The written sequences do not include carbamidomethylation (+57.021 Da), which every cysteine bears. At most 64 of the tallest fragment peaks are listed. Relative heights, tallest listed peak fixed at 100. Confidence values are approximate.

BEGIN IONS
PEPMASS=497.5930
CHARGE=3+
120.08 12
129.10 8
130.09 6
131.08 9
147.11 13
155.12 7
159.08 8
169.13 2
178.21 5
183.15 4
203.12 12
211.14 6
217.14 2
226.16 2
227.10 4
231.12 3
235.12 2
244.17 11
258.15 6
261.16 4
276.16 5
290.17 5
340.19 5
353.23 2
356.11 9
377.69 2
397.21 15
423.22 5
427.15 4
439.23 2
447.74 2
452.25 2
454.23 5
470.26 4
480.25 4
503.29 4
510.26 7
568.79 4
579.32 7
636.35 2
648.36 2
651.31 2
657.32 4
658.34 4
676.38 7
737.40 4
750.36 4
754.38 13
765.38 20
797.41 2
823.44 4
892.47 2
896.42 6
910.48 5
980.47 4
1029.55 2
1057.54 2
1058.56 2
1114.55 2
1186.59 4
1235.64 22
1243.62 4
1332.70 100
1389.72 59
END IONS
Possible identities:
#1 TGPVRPEPFSFEK 99%
Modified residues: none
Explained intensity: 63%
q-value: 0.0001
Peak assignments: {"120.08": "imm F", "129.10": "y1-18", "130.09": "y1-17", "131.08": "a2", "147.11": "y1", "159.08": "b2", "227.10": "int. PE", "258.15": "y2-18", "276.16": "y2", "353.23": "int. PVR", "377.69": "y6^2+", "423.22": "y3", "510.26": "y4", "568.79": "y9^2+", "579.32": "int. PVRPE", "657.32": "y5", "658.34": "y11-17^2+", "676.38": "int. PVRPEP", "737.40": "b7", "754.38": "y6", "980.47": "y8", "1235.64": "y10", "1332.70": "y11", "1389.72": "y12"}

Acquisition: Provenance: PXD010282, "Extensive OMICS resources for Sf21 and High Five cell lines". Species listed for the study: Spodoptera frugiperda and Trichoplusia ni. Sample details: strain: High Five; material: cells; extract: tryptic peptides, high pH reversed-phase prefractionated; method: MaxQuant Andromeda peak list, HCD FTMS. The digestion used trypsin. Note that fragments of known charge are reported as if singly charged.